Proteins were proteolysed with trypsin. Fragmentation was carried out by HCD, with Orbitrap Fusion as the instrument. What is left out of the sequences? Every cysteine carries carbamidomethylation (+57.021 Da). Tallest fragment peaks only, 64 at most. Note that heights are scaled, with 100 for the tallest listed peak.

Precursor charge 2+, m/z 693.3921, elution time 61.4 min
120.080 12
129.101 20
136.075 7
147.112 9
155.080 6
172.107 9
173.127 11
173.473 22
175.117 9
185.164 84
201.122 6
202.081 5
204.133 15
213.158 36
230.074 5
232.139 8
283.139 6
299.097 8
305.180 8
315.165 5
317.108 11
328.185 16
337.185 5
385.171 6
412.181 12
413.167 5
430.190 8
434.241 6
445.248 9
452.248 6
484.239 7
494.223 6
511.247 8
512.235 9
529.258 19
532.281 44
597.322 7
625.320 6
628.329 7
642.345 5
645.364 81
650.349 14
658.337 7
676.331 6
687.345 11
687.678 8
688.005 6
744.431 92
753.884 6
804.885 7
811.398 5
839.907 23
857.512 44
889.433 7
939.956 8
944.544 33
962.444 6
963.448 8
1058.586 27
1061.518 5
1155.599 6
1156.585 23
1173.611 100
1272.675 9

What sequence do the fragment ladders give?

The neutral mass calculated from the precursor m/z 693.3921 and charge 2+ is 1384.770 Da.

y series from the C-terminal end, starting value H2O + H+ (19.018):
y1 175.117: +156.099 = R
y2 232.139: +57.022 = G
y4 445.248: +213.109 = tentatively G + R, or N + V, order unknown
y5 532.281: +87.033 = S
y6 645.364: +113.083 = L/I
y7 744.431: +99.067 = V
y8 857.512: +113.081 = L/I
y9 944.544: +87.032 = S
y10 1058.586: +114.042 = N
y11 1173.611: +115.025 = D
y12 1272.675: +99.064 = V
Mass difference, last y ion to MH+: 113.10 = L/I

b-ion series, N-terminus onward, starting at 1.007 (a proton):
b2 213.158: +212.151 = tentatively L/I + V, order unknown
b3 328.185: +115.027 = D
b5 529.258: +201.073 = tentatively N + S, order unknown
b6 642.345: +113.087 = L/I

Sequence with mass gaps: LVDNSLVLS(213.109 Da)GR. Leu and Ile weigh the same, so both are written L.

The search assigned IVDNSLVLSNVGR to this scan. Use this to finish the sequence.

213.109 Da is NV, whose residues add up to 213.111.
Whole peptide: calculated 1384.767 Da, measured 1384.770.

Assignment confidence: high, 99%
Fragment ions:
| m/z | ion |
|---|---|
| 173.127 | int. SL-CO |
| 175.117 | y1 |
| 185.164 | a2 |
| 201.122 | int. SL |
| 202.081 | int. NS |
| 213.158 | b2 |
| 230.074 | int. DN |
| 232.139 | y2 |
| 299.097 | int. DNS-H2O |
| 315.165 | int. NSL |
| 317.108 | int. DNS |
| 328.185 | b3 |
| 430.190 | int. DNSL |
| 445.248 | y4 |
| 511.247 | b5-H2O |
| 512.235 | b5-NH3 |
| 529.258 | b5 |
| 532.281 | y5 |
| 625.320 | b6-NH3 |
| 628.329 | y6-NH3 |
| 642.345 | b6 |
| 645.364 | y6 |
| 744.431 | y7 |
| 857.512 | y8 |
| 944.544 | y9 |
| 1058.586 | y10 |
| 1155.599 | y11-H2O |
| 1156.585 | y11-NH3 |
| 1173.611 | y11 |
| 1272.675 | y12 |